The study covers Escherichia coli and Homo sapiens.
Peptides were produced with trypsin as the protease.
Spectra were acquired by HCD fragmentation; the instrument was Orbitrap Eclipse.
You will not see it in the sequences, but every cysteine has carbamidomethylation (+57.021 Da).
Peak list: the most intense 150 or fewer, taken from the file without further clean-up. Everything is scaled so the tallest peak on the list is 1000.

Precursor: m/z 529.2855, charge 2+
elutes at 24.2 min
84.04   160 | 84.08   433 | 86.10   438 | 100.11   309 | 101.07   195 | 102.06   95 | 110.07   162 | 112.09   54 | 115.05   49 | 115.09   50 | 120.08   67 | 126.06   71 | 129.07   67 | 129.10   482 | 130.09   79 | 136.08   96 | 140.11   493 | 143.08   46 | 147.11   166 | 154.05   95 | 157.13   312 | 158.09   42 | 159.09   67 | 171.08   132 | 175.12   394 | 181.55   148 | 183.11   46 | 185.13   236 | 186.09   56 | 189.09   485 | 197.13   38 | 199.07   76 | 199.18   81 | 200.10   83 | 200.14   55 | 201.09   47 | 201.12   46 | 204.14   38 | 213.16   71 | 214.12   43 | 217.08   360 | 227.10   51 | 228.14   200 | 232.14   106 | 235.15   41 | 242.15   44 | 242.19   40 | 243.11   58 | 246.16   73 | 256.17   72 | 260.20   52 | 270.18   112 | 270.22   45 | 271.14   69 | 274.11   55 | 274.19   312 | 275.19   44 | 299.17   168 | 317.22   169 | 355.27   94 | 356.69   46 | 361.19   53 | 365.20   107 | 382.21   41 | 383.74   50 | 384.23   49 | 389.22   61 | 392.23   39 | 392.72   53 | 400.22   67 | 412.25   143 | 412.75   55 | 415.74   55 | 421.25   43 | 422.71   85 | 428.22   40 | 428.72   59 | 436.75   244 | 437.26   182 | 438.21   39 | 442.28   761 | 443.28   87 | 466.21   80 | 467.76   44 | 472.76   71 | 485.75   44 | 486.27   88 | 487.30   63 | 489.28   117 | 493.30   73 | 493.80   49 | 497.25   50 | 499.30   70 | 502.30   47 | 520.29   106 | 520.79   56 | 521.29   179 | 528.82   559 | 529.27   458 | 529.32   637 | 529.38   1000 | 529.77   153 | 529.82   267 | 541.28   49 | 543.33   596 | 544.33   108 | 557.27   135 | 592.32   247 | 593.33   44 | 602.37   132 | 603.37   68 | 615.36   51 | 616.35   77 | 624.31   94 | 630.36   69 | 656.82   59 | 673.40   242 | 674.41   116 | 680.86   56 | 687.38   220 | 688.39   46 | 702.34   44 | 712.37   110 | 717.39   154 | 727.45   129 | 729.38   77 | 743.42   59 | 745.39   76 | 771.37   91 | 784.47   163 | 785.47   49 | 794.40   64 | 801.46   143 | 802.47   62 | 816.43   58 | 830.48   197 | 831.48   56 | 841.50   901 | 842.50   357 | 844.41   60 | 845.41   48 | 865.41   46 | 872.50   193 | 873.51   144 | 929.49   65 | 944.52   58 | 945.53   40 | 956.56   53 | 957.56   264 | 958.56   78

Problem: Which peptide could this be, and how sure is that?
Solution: SEGGK(prop)TPVAR
Confidence in the match: high

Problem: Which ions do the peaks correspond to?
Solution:
841.50 → y8
442.28 → y4
543.33 → y5
189.09 → a2
175.12 → y1
217.08 → b2
842.50 → y8 iso1
299.17 → GGK(prop) internal
784.47 → y7
84.04 → imm. E-H2O
412.25 → y8-H2O^2+
727.45 → y6
544.33 → y5 iso1
520.29 → precursor-H2O^2+
102.06 → imm. E
443.28 → y4 iso1
199.07 → b2-H2O
246.16 → y2
400.22 → GGK(prop)T internal
794.40 → b8-H2O
520.79 → precursor-H2O^2+ iso1
274.11 → b3
412.75 → y8-H2O^2+ iso1
112.09 → imm. R-NH3
383.74 → y7-H2O^2+
384.23 → y7-NH3^2+
785.47 → y7 iso1
421.25 → y8^2+
158.09 → y1-NH3
428.22 → EGGK(prop) internal

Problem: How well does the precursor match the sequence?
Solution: Computed m/z 529.2855, giving +0.1 ppm error.